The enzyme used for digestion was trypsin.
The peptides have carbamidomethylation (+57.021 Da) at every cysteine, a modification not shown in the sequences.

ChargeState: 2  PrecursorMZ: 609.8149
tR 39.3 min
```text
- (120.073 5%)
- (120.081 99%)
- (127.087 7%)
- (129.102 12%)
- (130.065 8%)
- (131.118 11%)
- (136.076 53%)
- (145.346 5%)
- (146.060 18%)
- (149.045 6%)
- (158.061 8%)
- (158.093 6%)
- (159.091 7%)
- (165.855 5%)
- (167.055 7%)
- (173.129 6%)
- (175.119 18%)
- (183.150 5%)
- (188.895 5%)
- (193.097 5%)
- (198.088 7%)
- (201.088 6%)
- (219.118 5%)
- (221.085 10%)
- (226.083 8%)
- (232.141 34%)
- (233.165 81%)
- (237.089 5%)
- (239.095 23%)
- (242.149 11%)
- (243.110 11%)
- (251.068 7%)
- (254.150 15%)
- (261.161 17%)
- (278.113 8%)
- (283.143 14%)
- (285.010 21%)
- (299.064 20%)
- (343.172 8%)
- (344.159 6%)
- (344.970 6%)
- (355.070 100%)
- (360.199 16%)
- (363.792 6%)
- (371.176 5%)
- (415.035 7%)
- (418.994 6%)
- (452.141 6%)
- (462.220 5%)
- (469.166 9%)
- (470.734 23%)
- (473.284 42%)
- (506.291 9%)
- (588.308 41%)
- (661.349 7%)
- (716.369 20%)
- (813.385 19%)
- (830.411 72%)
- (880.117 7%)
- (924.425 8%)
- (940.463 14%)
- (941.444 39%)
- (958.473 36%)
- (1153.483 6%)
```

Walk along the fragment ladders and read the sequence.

The precursor has m/z 609.8149 and charge 2+, which gives a neutral mass of 1217.615 Da.

Series: y; read from: C-terminus; start: water plus a proton (19.018):
y1 175.119: +156.101 = R
y2 232.141: +57.022 = G
y3 360.199: +128.058 = Q
y4 473.284: +113.085 = L/I
y5 588.308: +115.024 = D
y6 716.369: +128.061 = Q
y7 830.411: +114.042 = N
y8 958.473: +128.062 = Q
Interval from the last y ion to the full peptide (MH+): 260.15 = a gap that may be F + L/I (this step gives no order)

What the steps support is [260.15]QNQDLQGR; they leave the rest open. Mass does not tell L from I, so L stands for either.

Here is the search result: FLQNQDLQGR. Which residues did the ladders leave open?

FL accounts for the 260.15 gap (calc. 260.152).
Calculated mass 1217.615 Da; observed 1217.615 Da.

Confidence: 99%
Peak identities:
* 175.119 = y1
* 232.141 = y2
* 360.199 = y3
* 473.284 = y4
* 588.308 = y5
* 716.369 = y6
* 830.411 = y7
* 958.473 = y8
* 261.161 = b2
* 158.093 = y1-NH3
* 343.172 = y3-NH3
* 813.385 = y7-NH3
* 940.463 = y8-H2O
* 941.444 = y8-NH3
* 470.734 = y8-H2O 2+
* 233.165 = a2
* 242.149 = LQ internal
* 243.110 = QN internal
* 120.081 = imm(F)